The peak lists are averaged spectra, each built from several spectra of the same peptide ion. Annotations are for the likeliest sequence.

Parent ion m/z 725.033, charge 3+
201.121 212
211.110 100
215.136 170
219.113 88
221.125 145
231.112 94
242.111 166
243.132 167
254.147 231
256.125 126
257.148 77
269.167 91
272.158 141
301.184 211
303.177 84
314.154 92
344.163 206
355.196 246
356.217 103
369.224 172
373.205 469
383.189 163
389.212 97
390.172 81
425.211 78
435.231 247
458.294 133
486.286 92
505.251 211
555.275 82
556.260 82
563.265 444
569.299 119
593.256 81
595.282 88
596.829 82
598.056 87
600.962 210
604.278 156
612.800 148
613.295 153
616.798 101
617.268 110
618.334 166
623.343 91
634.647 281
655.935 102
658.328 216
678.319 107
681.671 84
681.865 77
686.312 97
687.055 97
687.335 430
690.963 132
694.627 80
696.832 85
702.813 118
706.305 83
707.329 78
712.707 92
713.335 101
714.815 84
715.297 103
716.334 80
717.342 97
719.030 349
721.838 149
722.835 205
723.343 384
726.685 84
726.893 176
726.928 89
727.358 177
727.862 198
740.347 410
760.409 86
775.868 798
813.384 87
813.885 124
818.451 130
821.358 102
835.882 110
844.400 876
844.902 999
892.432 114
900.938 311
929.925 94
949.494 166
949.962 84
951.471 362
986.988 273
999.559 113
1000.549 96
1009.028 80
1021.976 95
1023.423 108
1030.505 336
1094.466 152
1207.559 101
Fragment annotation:
303.177 → y2 +QR
505.251 → y4 +AM
618.334 → y5 +L
818.451 → y7 +SI
949.494 → y8 +M
696.832 → y12++
740.347 → y13++ +S
775.868 → y14++ +A
844.400 → y15++ +H
900.938 → y16++ +L
951.471 → y17++ +T
634.647 → y17+++
986.988 → y18++ +A
658.328 → y18+++
1030.505 → y19++ +S
687.335 → y19+++
201.121 → b2 +LS
272.158 → b3 +A
373.205 → b4 +T
486.286 → b5 +L
623.343 → b6 +H
555.275 → b11++
612.800 → b12++ +D
678.319 → b13++ +M
721.838 → b14++ +S
835.882 → y15-NH3++
892.432 → y16-NH3++
1021.976 → y19-NH3++
254.147 → b3-H2O
355.196 → b4-H2O
1207.559 → b12-NH3
604.278 → b12-NH3++
458.294 → a5
719.030 → precursor-H2O+++
215.136 → internal TL
613.295 → b12++ iso1
844.902 → y15++ iso1
Potential peptides:
1. LSATLHASGRDDMSILAMQR, high, 99%
Chemical formula: C89H153N29O30S2
Monoisotopic mass: 2172.0780 Da
Intensity explained: 55%
Backbone bonds with an ion: 15 of 19
From protein: Polyamine oxidase 1 (MPAO1, O64411)
Protein's organism: Zea mays
Residues the ladder does not order: G9-D11, A17-M18, Q19-R20

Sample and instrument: The sample derives from Zea mays. Fragmentation mode: CID.